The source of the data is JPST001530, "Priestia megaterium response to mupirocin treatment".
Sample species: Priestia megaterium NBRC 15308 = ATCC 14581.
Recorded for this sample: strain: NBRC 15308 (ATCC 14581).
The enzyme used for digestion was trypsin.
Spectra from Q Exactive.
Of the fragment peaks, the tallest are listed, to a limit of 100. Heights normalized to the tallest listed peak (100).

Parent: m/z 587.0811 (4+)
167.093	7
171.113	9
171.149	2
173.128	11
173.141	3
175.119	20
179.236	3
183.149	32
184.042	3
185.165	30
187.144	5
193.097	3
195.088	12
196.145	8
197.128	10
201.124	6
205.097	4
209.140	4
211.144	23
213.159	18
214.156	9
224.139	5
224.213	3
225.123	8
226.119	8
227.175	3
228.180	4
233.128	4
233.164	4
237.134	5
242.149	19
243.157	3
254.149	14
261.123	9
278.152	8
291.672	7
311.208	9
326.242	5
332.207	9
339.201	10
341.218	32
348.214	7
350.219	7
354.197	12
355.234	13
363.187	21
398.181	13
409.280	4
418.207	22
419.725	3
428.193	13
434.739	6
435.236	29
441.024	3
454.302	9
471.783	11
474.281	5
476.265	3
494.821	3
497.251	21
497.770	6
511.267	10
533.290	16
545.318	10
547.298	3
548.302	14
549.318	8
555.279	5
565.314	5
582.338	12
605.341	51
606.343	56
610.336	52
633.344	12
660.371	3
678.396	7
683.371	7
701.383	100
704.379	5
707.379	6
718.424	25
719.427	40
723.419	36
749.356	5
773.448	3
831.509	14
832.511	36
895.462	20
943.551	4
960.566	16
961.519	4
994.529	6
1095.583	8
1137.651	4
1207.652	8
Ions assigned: 363.187: y3 +TDK; 476.265: y4 +I; 533.290: y5 +G; 701.383: y7 +PA; 419.725: y8++ +H; 895.462: y9 +G; 994.529: y10 +V; 497.770: y10++; 1095.583: y11 +T; 548.302: y11++; 633.344: y13++ +GL; 211.144: b2 +LP; 511.267: b4 +YH; 610.336: b5 +V; 723.419: b6 +I; 1137.651: b10; 683.371: y7-H2O; 183.149: a2; 582.338: a5; 226.119: int(PAG); 242.149: int(AGI); 339.201: int(PAGI); 350.219: int(HVI); 398.181: int(PYH); 497.251: int(PYHV); 555.279: int(PAGITD)
Candidate sequences:
* LPYHVIPLFGLTVGHPAGITDK 99%
Chemical formula: C112H173N27O28; Mass error: +0.4 ppm; Intensity explained: 39%; Bond coverage: 14 of 21; Species: Priestia megaterium; Precursor neutral mass: 2344.295 Da; Order not fixed by the main ion series: L1-P2, Y3-H4, P7-F9, P16-A17, T20-K22